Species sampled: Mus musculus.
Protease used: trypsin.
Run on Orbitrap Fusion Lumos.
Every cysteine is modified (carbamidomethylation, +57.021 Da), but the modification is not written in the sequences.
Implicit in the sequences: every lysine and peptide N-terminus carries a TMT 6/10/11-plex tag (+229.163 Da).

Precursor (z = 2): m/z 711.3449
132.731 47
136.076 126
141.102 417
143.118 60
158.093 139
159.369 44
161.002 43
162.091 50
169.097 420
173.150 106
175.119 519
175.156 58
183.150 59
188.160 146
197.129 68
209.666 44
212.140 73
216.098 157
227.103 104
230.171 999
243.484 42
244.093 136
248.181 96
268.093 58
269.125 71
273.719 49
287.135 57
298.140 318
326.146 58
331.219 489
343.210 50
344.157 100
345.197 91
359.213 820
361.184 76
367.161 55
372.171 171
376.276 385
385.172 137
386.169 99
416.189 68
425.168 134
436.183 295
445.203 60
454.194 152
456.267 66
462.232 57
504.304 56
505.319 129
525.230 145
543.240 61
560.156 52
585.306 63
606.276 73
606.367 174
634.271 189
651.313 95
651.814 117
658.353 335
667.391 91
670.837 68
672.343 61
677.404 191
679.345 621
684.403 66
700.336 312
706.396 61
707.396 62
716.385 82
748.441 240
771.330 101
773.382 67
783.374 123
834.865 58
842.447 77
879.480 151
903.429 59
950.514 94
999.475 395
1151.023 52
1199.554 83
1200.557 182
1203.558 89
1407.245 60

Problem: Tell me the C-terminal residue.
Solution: It is arginine (R).

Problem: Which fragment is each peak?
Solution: 158.093 [y_1-NH3], 175.119 [y_1], 230.171 [whole tag], 287.135 [y_2-NH3], 331.219 [a_1], 344.157 [y_3-NH3], 359.213 [b_1], 361.184 [y_3], 445.203 [y_4-NH3], 456.267 [b_2], 462.232 [y_4], 585.306 [b_3], 658.353 [y_6-CH4SO], 672.343 [a_4], 679.345 [precursor-CH4SO(2+)], 700.336 [b_4], 773.382 [y_7-CH4SO], 783.374 [b_5-CH4SO], 999.475 [y_9-CH4SO]

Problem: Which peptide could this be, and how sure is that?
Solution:
#1 EPEDM[Oxidation]ITGER, secure